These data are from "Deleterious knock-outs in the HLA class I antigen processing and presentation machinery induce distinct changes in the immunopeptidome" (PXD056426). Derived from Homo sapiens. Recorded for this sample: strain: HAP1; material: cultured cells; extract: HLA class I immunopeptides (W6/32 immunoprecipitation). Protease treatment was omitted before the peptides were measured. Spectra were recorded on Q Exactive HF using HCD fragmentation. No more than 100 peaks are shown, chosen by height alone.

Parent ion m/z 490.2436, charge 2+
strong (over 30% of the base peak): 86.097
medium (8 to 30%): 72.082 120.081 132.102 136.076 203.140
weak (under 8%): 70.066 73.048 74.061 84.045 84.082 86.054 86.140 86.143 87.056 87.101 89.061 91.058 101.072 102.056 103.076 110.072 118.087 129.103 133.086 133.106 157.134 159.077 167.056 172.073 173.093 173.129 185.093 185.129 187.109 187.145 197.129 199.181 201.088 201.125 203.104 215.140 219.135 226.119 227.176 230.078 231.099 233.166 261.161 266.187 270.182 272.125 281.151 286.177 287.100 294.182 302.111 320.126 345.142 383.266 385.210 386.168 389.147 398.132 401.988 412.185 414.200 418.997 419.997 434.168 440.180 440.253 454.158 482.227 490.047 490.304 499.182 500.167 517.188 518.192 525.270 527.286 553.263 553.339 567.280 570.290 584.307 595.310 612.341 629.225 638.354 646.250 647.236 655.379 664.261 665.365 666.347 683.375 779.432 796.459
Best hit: TENGDFLAL (confident, 99%)
Modifications: none
Chemical formula: C43H66N10O16
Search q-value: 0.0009
Measured neutral mass: 978.473 Da
Order taken from the database: T1-E2, G4-D5
What each peak is:
74.061,a1
84.045,imm. E-H2O
86.097,imm. L/I
87.056,imm. N
102.056,imm. E
120.081,imm. F
132.102,y1
133.106,y1 iso1
172.073,internal-NG
185.129,y2-H2O
203.104,a2
203.140,y2
231.099,b2
233.166,internal-FL-CO
261.161,internal-FL
287.100,internal-NGD
320.126,internal-GDF
345.142,b3
434.168,internal-NGDF
499.182,b5-H2O
500.167,b5-NH3
517.188,b5
518.192,b5 iso1
646.250,b6-H2O
647.236,b6-NH3
664.261,b6